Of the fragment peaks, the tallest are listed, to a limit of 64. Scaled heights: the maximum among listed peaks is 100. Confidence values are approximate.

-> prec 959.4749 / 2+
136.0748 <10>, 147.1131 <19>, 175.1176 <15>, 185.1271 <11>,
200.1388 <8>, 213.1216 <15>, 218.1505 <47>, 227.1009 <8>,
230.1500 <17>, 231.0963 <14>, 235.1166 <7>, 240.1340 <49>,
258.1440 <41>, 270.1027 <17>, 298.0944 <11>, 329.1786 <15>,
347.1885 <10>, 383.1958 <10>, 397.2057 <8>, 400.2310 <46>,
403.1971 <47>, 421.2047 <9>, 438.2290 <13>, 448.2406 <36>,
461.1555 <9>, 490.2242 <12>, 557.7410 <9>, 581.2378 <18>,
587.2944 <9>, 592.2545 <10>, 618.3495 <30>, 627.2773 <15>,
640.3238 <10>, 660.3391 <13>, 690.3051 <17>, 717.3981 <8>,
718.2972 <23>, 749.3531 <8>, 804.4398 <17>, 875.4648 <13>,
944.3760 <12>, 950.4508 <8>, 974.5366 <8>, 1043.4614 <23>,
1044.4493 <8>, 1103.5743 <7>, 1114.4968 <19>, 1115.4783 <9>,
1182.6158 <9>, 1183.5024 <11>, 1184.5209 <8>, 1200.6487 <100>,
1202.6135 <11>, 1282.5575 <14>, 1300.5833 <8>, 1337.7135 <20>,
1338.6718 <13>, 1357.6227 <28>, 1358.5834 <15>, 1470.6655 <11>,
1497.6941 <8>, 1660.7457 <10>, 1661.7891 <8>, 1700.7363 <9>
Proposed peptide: [Carbamidomethyl]-VTYC[Carbamidomethyl]HPEVASVGITEAK
Confidence: 70%
Observed mass: 1916.935 Da
Interpreted peaks:
136.07 Y immonium
147.11 y1
200.14 y2-H2O
218.15 y2
227.10 internal PE
230.15 a2
231.10 internal TE
235.12 internal HP
240.13 b2-H2O
258.14 b2
270.10 internal C[Carbamidomethyl]H-CO
298.09 internal C[Carbamidomethyl]H
329.18 y3-H2O
347.19 y3
397.21 internal PEVA
403.20 b3-H2O
421.20 b3
448.24 y4
581.24 b4
592.25 b10-H2O++
618.35 y6
660.34 y13-H2O++
690.31 a5
718.30 b5
804.44 y8
944.38 b7
950.45 precursor-H2O++
974.54 y10
1043.46 b8
1103.57 y11
1114.50 b9
1182.62 y12-H2O
1183.50 b10-H2O
1200.65 y12
1300.58 b11
1337.71 y13
1357.62 b12

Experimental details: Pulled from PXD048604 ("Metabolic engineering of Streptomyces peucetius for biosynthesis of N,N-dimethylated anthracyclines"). The material is from Streptomyces peucetius subsp. caesius. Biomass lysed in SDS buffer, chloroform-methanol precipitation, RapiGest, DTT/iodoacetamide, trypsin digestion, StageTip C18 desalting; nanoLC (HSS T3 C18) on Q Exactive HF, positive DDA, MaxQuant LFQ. Protease for the digest: trypsin. Tandem mass spectra were obtained on Q Exactive HF by means of HCD fragmentation.